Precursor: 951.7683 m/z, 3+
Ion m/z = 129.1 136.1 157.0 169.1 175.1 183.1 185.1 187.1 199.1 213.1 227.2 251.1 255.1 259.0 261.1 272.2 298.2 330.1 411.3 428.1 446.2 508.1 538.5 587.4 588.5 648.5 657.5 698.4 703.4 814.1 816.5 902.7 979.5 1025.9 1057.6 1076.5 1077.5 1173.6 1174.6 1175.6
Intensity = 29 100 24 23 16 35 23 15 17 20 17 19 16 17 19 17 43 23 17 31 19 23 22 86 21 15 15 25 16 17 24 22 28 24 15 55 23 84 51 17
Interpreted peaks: no assignments
Peptide call: no confident match

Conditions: Source species: Mus musculus. The spectra were recorded on Orbitrap Fusion Lumos. Fragment masses are of low resolution, good to about 0.5 m/z.